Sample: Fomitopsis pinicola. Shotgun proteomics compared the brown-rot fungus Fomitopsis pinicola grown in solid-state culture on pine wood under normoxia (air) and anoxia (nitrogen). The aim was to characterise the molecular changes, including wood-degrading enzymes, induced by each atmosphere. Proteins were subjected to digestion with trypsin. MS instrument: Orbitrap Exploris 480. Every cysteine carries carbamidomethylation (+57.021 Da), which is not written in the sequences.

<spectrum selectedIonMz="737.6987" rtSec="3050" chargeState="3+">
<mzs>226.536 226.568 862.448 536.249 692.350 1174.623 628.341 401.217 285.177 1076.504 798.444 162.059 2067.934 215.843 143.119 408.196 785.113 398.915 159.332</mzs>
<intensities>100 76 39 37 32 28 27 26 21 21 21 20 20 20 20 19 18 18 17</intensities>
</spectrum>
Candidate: ESQNDVVQHGAALGLGVAGM[Oxidation]GGK (confidence 0.60)
Measured neutral mass: 2210.074 Da
What each peak is: 862.448 is y10 | 536.249 is y6 | 692.350 is y8 | 1174.623 is y14 | 628.341 is y8-CH4SO | 401.217 is y5-CH4SO | 408.196 is y4